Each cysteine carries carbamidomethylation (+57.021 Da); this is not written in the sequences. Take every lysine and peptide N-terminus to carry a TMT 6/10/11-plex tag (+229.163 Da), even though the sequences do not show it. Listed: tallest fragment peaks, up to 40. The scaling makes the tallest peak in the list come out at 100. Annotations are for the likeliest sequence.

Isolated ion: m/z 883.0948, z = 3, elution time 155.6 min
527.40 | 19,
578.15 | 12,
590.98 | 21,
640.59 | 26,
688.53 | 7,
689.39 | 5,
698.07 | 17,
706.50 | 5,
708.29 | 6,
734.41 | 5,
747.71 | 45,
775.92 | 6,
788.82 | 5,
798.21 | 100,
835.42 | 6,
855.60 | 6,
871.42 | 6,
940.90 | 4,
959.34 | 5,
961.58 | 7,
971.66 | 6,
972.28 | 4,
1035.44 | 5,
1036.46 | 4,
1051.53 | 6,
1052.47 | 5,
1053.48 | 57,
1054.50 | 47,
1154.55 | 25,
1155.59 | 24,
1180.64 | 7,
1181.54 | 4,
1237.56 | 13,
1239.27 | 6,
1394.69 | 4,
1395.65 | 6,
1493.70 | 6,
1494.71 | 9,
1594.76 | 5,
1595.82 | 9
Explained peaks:
708.29 y6
1053.48 y9 +PTF
527.40 y9++
1154.55 y10 +T
578.15 y10++
835.42 b5
1051.53 b7 +SE
590.98 b8++ +E
640.59 b9++ +V
1394.69 b10 +D
698.07 b10++
1493.70 b11 +V
747.71 b11++
1594.76 b12 +T
798.21 b12++
1237.56 b20++
1035.44 y9-H2O
788.82 b12-H2O++
961.58 b15-H2O++
1052.47 b7 isotope
1054.50 y9 isotope
Leading candidate: VEFETSEEVDVTPTFDTM(ox)GLR
ID confidence: 90%
Alternative assignments: nothing close
Modified residues: oxidation on M18; Monoisotopic mass: 2646.2574 Da; Error: +2.0 ppm; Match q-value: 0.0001; From protein: Eukaryotic initiation factor 4A-III (EIF4A3, P38919); Position in protein: 26-46; Species: Homo sapiens; Neutral mass: 2646.263 Da; Stretches of unproven order: V1-T5, S6-E7, P13-F15, D16-L20

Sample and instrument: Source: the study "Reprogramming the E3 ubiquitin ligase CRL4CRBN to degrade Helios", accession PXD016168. Source species: Homo sapiens. Experimental condition: run type: fraction series; strain: Jurkat; material: cells; health: T-cell acute lymphoblastic leukemia cell line; time: 4 hours; tmt channels: vehicle (DMSO) x3, ALV1 1 µM, ALV2 1 µM; fraction: 3. The peptides result from digestion with trypsin. These are CID spectra acquired on Orbitrap Fusion Lumos. Fragment tolerance: 0.5 m/z.